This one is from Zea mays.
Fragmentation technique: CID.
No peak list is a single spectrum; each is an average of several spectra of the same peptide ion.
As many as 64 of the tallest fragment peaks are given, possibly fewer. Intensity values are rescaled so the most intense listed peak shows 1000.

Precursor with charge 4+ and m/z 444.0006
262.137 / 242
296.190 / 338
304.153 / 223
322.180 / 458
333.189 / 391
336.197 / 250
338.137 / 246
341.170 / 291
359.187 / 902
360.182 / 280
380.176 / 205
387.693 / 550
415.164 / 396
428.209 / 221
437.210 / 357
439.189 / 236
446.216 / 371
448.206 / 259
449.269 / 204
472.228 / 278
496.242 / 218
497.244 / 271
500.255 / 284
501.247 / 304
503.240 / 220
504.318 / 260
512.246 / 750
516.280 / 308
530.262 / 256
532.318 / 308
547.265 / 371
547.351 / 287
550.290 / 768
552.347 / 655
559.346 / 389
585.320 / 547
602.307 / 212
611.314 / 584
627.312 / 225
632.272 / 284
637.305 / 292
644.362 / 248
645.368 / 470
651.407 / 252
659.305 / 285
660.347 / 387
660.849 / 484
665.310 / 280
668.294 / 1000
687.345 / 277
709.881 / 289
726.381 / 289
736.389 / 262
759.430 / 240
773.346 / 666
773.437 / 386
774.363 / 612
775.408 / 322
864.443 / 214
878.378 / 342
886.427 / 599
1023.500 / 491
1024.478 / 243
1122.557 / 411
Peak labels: 262.14 [y2], 359.19 [y3], 496.24 [y4], 659.31 [y5], 773.35 [y6], 886.43 [y7], 1023.50 [y8], 512.25 [y8²⁺], 1122.56 [y9], 611.31 [y10²⁺], 660.85 [y11²⁺], 552.35 [b5], 651.41 [b6], 503.24 [y8-H2O²⁺], 602.31 [y10-H2O²⁺], 296.19 [int. PVV], 336.20 [int. VVH], 415.16 [int. NYH], 532.32 [int. PVVVH]
Sequence: NLKPVVVHLNYHPDK 99%
Chemical formula: C82H129N23O21 | Calculated mass: 1771.9733 Da